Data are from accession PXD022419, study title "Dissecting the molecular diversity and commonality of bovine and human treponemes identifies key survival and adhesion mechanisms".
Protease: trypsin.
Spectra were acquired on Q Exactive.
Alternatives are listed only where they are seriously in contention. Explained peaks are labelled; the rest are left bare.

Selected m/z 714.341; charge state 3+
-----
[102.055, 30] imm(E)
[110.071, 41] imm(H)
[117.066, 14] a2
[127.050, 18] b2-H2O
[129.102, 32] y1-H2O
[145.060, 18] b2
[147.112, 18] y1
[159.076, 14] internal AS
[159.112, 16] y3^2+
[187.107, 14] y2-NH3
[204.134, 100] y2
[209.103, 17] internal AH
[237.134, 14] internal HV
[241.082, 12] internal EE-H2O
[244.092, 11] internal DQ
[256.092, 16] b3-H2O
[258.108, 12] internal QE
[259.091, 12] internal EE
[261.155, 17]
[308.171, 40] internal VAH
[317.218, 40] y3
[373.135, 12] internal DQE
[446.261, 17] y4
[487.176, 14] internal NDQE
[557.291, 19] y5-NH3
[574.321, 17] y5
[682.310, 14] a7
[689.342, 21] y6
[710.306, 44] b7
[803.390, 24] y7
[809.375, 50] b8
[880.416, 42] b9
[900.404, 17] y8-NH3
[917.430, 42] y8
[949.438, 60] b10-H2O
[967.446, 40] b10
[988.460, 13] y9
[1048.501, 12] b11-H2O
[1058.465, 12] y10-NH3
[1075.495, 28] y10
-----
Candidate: GSEEVAHVASVSANNDQEIGK
ID confidence: high
Modified residues: none
Calculated mass: 2140.0033 Da
Backbone bonds with an ion: 15 of 20
Observed mass: 2140.001 Da
Order not fixed by the main ion series: G1-S2, E3-H7